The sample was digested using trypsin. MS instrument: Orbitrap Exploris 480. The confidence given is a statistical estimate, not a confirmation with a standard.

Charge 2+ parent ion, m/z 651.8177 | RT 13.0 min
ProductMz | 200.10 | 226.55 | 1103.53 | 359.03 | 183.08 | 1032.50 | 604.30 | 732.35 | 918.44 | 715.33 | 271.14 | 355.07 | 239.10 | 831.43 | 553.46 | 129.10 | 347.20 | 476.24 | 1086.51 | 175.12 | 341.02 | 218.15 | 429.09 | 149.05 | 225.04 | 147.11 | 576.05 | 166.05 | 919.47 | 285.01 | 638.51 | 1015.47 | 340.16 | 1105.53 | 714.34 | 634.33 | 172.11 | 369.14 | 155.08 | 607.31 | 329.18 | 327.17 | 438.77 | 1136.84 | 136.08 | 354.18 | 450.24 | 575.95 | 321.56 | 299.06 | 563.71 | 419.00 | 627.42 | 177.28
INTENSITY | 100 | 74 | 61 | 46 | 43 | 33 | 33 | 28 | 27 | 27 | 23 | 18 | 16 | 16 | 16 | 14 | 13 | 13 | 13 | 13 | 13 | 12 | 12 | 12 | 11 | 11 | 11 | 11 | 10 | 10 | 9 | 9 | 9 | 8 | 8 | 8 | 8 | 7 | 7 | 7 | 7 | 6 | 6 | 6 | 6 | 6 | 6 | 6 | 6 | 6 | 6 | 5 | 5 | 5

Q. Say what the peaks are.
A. b2 = 200.10 | y11 = 1103.53 | b2-NH3 = 183.08 | y10 = 1032.50 | y6 = 604.30 | y7 = 732.35 | y9 = 918.44 | y7-NH3 = 715.33 | b3 = 271.14 | y8 = 831.43 | y1-H2O = 129.10 | y3 = 347.20 | y4 = 476.24 | y11-NH3 = 1086.51 | y2 = 218.15 | y1 = 147.11 | y10-NH3 = 1015.47 | y7-H2O = 714.34 | a2 = 172.11 | y12-H2O++ = 607.31 | y3-H2O = 329.18

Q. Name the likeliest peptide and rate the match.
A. AQANSVQGAEEAK - 0.99

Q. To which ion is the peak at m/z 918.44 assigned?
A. Assignment for m/z 918.44: y9, i.e. the last 9 residues (SVQGAEEAK), charge 1+.

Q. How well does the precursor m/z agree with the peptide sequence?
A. Since the calculated m/z is 651.8179, the error works out to -0.2 ppm.